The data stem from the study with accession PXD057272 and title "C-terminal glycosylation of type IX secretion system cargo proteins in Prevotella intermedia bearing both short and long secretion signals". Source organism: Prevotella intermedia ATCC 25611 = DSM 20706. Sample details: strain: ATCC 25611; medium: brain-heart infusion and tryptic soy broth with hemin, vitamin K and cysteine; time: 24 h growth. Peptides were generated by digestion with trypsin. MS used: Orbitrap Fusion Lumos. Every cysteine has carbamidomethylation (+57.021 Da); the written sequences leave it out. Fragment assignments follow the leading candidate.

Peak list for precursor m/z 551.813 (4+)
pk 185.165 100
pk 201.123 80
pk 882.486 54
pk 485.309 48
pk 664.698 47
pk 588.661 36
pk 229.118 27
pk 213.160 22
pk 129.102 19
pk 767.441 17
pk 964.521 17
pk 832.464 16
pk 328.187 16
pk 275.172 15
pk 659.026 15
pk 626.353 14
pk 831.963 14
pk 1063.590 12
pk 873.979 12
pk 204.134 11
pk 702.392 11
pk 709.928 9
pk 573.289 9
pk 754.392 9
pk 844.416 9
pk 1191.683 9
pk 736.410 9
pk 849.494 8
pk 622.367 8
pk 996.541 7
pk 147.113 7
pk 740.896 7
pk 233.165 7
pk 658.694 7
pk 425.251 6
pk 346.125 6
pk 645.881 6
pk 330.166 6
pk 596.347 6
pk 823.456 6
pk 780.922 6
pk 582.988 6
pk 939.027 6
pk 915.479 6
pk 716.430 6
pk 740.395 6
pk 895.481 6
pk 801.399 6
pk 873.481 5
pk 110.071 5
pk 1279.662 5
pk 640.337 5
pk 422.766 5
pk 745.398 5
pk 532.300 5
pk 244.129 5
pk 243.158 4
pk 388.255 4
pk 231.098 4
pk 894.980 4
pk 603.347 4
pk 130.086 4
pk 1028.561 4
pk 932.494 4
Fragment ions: 110.07: imm. H | 129.10: y1-H2O+ | 130.09: y1-NH3+ | 147.11: y1+ | 185.17: a2+ | 201.12: int. ID-CO | 204.13: y2+ | 213.16: b2+ | 229.12: int. ID | 231.10: int. TE | 243.16: y5++ | 244.13: int. DK | 275.17: y3+ | 328.19: b3+ | 330.17: int. DIT | 346.13: int. TED | 388.26: y4+ | 425.25: y8++ | 485.31: y5+ | 532.30: y10++ | 588.66: y16+++ | 596.35: y11++ | 622.37: y6+ | 626.35: y17+++ | 645.88: y12++ | 664.70: y18+++ | 702.39: y19+++ | 709.93: y13++ | 736.41: y7+ | 767.44: y14++ | 823.46: y15-NH3++ | 831.96: y15++ | 832.46: y8-NH3+ | 849.49: y8+ | 873.48: y16-H2O++ | 873.98: y16-NH3++ | 882.49: y16++ | 939.03: y17++ | 964.52: y9+ | 996.54: y18++ | 1063.59: y10+ | 1191.68: y11+
Putative peptide: VIDITEDKVKVDLNHPLAGK [99%]
Mods: none | Theoretical neutral mass: 2203.2212 Da | Explained intensity: 84% | Backbone bonds with an ion: 19 of 19 | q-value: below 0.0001 | Precursor neutral mass: 2203.223 Da